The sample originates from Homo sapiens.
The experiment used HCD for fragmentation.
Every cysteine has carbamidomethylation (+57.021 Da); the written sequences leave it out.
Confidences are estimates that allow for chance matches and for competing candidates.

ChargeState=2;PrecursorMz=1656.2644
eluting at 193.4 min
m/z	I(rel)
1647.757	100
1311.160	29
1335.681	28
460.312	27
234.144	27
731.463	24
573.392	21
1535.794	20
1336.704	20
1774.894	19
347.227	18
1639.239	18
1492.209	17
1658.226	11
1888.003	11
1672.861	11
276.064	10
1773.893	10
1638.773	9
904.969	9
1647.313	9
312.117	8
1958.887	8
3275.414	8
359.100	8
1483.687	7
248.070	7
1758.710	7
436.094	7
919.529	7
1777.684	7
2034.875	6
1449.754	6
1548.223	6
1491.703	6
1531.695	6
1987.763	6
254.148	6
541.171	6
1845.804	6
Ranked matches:
- EAESCDCLQGFQLTHSLGGGTGSGMGTLLLSK: low, 45%
- EAESCDCLQGFQLTHSLGGGTGSGMGTLLISK: low, 45%
These differ only by I and L, which have the same mass.
Assignments (top candidate): 234.144 y2 | 248.070 internal SC | 276.064 internal CD | 312.117 b3-H2O | 347.227 y3 | 436.094 internal CDC | 460.312 y4 | 573.392 y5 | 731.463 y7 | 919.529 y9 | 1335.681 y15 | 1491.703 y29^2+ | 1492.209 y29^2+ isotope | 1535.794 y17 | 1647.757 prec-NH3^2+ | 1672.861 y18 | 1758.710 b15-H2O | 1773.893 y19 | 1774.894 y19 isotope